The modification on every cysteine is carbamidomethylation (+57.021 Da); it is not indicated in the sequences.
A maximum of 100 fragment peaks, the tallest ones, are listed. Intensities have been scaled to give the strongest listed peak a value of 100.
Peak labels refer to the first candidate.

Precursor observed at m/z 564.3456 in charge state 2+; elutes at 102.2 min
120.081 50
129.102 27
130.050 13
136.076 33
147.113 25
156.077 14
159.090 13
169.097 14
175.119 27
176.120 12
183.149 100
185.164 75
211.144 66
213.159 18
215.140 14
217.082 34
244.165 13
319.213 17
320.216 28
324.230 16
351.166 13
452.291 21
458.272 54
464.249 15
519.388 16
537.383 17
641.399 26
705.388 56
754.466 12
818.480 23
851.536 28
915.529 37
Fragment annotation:
147.113  y1 +K
351.166  y3 +M(ox)G
464.249  y4 +L
705.388  y6 +LQ
818.480  y7 +L
915.529  y8 +P
458.272  y8^2
213.159  b2 +VL
129.102  y1-H2O
641.399  y6-CH4SO
851.536  y8-CH4SO
185.164  a2
324.230  int LPL
Sequence: VLPLLQLM(ox)GK
Estimated probability: 99%
Lower-ranked matches: none
Error: -1.6 ppm
Bonds covered: 6 of 9
Source protein: Tartronate semialdehyde reductase (garR, Q1LMW1)
Location: 146-155
Organism: Cupriavidus metallidurans
Observed mass: 1126.677 Da
Stretches of unproven order: V1-L2, L5-Q6, M8-G9

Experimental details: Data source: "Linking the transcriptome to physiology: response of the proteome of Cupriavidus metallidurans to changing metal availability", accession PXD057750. Sample origin: Cupriavidus metallidurans CH34. Sample conditions: medium: Tris-buffered mineral salt medium with sodium gluconate. The proteins had been digested by trypsin. Spectra were recorded on Orbitrap Exploris 480 using HCD fragmentation.